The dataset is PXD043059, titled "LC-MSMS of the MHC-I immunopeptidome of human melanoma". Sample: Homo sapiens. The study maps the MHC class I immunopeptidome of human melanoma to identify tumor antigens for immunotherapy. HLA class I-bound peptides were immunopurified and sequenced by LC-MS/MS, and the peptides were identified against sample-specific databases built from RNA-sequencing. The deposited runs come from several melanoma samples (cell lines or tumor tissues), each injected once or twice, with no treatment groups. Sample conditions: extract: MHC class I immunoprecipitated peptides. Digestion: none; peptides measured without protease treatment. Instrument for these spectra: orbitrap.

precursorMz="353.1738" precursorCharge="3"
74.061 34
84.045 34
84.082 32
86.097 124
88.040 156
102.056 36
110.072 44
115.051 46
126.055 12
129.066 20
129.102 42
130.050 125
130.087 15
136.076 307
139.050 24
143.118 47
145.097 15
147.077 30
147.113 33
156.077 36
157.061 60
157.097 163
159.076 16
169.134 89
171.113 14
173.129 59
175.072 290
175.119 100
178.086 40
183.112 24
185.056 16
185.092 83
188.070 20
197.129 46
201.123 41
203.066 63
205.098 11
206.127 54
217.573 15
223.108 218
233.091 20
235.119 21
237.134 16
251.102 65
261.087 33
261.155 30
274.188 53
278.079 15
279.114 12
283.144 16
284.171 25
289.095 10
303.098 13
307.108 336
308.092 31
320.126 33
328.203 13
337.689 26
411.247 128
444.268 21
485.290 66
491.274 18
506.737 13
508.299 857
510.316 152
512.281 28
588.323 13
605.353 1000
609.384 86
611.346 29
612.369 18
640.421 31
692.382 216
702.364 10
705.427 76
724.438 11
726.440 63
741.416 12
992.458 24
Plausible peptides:
#1 DSYSPPHVR	near certain, 99%
Mods: none
Monoisotopic mass: 1056.4989 Da
Mass error: +0.7 ppm
Intensity explained: 63%
Order not fixed by the main ion series: D1-S2
Ion assignments:
ion	m/z
y1	175.12
y2	274.19
y3	411.25
y3²⁺	206.13
y4	508.30
y5	605.35
y6	692.38
b2	203.07
y4-NH3	491.27
y5-NH3	588.32
y6-H2O²⁺	337.69
b2-H2O	185.06
a1	88.04
a2	175.07
internal SP-CO	157.10
internal SP	185.09
internal SY-CO	223.11
internal SY-H2O	233.09
internal PH	235.12
internal HV	237.13
internal SY	251.10
immonium H	110.07
immonium Y	136.08